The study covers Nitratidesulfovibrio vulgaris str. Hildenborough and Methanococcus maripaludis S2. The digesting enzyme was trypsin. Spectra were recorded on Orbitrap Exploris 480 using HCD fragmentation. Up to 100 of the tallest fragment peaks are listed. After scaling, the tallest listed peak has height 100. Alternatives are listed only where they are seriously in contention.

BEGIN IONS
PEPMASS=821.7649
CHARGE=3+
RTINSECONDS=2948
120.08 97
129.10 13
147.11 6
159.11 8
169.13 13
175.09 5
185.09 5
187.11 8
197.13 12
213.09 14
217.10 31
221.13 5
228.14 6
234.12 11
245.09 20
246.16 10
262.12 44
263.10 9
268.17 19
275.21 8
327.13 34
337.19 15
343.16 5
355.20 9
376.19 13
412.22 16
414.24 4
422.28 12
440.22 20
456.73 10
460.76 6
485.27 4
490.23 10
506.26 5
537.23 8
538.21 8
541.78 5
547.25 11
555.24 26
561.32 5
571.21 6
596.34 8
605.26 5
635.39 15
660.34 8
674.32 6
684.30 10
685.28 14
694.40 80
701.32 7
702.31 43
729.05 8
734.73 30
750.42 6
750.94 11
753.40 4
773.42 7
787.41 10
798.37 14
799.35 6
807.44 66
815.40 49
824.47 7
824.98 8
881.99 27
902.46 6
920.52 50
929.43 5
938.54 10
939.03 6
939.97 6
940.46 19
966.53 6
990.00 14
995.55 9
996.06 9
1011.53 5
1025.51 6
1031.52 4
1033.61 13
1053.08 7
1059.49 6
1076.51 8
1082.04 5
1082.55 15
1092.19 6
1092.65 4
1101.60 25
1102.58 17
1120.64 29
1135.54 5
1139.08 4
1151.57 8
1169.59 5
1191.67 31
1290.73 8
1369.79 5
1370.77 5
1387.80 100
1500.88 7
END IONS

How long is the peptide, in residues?
Number of residues: 22.

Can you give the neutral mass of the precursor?
Neutral mass = 3 × (m/z − 1.00728) = 2462.273 Da.

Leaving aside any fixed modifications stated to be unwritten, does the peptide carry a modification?
No, there is none to report.

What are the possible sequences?
#1 FNPDNIDFIPVASLLGDNVFKK, 90%

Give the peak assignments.
imm. F 120.08, y1-H2O 129.10, y1 147.11, internal PV-CO 169.13, internal PD-CO 185.09, internal PV 197.13, internal PD 213.09, internal NI 228.14, a2 234.12, b2-NH3 245.09, b2 262.12, internal DF 263.10, internal PVA 268.17, y2 275.21, internal NPD 327.13, internal DNI 343.16, internal PVAS 355.20, internal IDF 376.19, y3 422.28, internal PDNI 440.22, y8^2+ 460.76, internal NIDF 490.23, internal PDNID 555.24, b5-NH3 571.21, y11^2+ 596.34, y5 635.39, b6-NH3 684.30, y13^2+ 694.40, b6 701.32, internal PDNIDF 702.31, y20^3+ 734.73, y6 750.42, y14^2+ 750.94, y7 807.44, y15^2+ 824.47, y16^2+ 881.99, y8 920.52, y18^2+ 995.55, y9 1033.61, y19^2+ 1053.08, b9 1076.51, y20^2+ 1101.60, y10 1120.64, y11 1191.67, y12 1290.73, y13-H2O 1369.79, y13-NH3 1370.77, y13 1387.80, y14 1500.88